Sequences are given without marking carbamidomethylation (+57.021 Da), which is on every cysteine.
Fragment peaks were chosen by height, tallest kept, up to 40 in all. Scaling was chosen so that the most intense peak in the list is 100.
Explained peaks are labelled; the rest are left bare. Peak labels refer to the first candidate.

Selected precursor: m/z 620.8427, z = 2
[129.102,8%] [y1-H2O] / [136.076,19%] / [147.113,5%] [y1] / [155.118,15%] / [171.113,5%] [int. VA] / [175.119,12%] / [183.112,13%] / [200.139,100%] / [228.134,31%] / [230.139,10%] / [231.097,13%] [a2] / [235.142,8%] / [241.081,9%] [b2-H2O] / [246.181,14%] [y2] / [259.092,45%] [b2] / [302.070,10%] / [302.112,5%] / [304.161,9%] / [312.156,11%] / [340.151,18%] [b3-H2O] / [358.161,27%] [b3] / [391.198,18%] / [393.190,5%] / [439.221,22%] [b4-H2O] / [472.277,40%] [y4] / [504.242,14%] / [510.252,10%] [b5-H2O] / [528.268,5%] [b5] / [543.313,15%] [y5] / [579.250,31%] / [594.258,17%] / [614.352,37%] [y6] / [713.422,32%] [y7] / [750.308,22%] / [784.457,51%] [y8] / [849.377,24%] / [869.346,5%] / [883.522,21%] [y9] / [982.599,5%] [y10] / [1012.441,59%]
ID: EEVVAVAAPEVK (prob. 99%)
Formula: C55H93N13O19
Intensity explained: 47%
Bonds covered: 9 of 11
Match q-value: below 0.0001
Source protein: Large-conductance mechanosensitive channel (mscL, A0A3S6QLV0)
Taxon: Liquorilactobacillus hordei
Neutral mass: 1239.671 Da
Residues whose order the peaks leave open: P9-E10

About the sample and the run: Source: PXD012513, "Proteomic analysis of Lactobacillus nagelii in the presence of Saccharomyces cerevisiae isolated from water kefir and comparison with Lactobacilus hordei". Sample conditions: organism: Liquorilactobacillus hordei; strain: TMW 1.1822; material: whole culture cells; treatment: none (single culture); time: 10 hour; medium: water kefir medium. Cleavage enzyme: trypsin. Instrument: Q Exactive HF; fragmentation: HCD.